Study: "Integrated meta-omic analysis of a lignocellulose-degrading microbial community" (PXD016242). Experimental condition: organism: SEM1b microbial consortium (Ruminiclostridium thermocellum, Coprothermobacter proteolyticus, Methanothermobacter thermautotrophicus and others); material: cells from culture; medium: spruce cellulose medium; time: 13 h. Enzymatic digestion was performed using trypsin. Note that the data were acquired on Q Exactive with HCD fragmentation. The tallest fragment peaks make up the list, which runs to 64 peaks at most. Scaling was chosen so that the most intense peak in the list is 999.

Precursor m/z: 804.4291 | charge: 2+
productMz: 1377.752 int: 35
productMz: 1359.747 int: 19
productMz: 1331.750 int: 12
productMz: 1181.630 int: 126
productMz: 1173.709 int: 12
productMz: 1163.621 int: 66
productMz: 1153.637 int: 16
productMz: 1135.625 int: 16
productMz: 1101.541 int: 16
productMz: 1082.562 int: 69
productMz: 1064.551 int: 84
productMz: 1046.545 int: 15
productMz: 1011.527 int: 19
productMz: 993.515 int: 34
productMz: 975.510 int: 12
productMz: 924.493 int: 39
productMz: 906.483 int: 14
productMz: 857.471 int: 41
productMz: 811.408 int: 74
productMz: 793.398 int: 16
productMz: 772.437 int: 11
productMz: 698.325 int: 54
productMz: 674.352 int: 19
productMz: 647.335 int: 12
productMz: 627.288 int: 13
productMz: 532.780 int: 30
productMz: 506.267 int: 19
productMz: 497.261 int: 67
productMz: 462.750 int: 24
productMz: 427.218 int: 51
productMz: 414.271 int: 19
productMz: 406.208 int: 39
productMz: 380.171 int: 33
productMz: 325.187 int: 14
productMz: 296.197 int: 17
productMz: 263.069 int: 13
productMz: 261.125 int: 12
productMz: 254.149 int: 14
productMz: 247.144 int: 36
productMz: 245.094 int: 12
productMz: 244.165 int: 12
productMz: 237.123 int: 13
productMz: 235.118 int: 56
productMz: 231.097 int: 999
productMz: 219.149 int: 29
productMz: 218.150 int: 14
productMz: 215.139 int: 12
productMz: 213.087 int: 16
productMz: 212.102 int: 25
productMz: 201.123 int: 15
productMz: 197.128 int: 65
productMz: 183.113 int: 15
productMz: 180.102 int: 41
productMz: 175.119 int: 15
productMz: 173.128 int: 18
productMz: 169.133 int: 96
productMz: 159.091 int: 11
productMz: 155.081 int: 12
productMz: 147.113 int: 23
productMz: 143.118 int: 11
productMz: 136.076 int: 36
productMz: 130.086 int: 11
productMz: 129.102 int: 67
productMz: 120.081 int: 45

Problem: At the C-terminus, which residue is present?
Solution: The residue is aspartate (D).

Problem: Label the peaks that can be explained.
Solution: 231.097 y2 +PD | 427.218 y4 +PV | 235.118 b2 +HP | 627.288 b5 +YTQ | 698.325 b6 +A | 811.408 b7 +L | 406.208 b7 2+ | 924.493 b8 +L | 462.750 b8 2+ | 1011.527 b9 +S | 506.267 b9 2+ | 1082.562 b10 +A | 1181.630 b11 +V | 1377.752 b13 +PV | 213.087 y2-H2O | 380.171 b3-H2O | 793.398 b7-H2O | 906.483 b8-H2O | 993.515 b9-H2O | 497.261 b9-H2O 2+ | 1064.551 b10-H2O | 532.780 b10-H2O 2+ | 1163.621 b11-H2O | 1359.747 b13-H2O | 1153.637 a11 | 169.133 VP-CO internal | 173.128 LS-CO internal | 183.113 LS-H2O internal | 197.128 VP internal | 201.123 LS internal | 261.125 PY internal | 296.197 VPV internal | 674.352 PYTQAL internal | 136.076 Y immonium

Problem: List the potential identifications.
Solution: HPYTQALLSAVPVPD 99%

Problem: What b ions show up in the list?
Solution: b2, b5, b6, b7, b8, b9, b10, b11 and b13.

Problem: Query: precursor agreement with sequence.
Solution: The error is +5.1 ppm, given a calculated m/z of 804.4250.